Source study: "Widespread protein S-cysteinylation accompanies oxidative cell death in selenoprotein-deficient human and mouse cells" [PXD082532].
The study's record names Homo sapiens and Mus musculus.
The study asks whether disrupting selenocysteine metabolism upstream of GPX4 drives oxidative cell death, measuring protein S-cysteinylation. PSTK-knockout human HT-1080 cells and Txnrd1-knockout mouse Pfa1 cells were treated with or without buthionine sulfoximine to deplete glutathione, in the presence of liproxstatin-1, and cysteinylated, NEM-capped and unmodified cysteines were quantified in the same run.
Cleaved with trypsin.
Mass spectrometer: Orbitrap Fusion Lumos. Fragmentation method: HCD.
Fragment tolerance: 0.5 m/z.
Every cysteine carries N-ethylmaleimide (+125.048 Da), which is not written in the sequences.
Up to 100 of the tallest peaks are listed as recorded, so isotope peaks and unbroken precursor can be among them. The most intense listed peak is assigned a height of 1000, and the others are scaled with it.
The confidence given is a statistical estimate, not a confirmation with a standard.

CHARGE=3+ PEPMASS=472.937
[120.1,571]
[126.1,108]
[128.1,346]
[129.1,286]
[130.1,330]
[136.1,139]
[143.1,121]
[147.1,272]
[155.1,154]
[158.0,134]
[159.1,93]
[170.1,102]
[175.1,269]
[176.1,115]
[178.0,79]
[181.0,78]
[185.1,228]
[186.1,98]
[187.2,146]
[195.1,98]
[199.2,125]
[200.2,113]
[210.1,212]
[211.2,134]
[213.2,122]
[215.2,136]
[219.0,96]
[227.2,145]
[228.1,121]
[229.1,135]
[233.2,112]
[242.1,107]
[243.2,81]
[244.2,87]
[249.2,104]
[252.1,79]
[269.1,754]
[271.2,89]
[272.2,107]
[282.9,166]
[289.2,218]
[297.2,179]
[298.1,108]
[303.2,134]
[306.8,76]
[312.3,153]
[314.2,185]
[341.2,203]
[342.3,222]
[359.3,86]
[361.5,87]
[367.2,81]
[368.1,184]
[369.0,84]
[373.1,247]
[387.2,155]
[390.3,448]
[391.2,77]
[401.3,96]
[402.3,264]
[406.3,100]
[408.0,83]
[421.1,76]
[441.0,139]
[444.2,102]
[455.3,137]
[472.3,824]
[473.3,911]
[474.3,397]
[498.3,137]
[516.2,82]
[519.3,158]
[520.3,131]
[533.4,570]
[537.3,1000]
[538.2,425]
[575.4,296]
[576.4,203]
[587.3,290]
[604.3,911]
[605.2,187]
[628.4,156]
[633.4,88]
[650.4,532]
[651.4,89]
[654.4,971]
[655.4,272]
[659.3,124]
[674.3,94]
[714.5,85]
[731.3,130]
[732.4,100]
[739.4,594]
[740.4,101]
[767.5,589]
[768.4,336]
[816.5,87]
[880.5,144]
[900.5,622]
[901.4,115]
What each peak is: y_1 +R at 175.1, y_2 +N at 289.2, y_3 +T at 390.3, y_4 +F at 537.3, y_4(2+) at 269.1, y_5 +L at 650.4, b_2 +[Acetyl]-LR at 312.3, b_3(2+) +G at 185.1, b_4 +E at 498.3, b_6 +VG at 654.4, b_7 +L at 767.5, b_8 +L at 880.5, b_8(2+) at 441.0, y_2-H2O at 271.2, y_2-NH3 at 272.2, a_1 at 128.1, imm. F at 120.1, y_3 M+1 at 391.2, y_4 M+1 at 538.2, y_5 M+1 at 651.4, b_6 M+1 at 655.4, b_7 M+1 at 768.4
Suggested sequence: [Acetyl]-LRGEVGLLFTNR - leaning
Observed mass: 1415.789 Da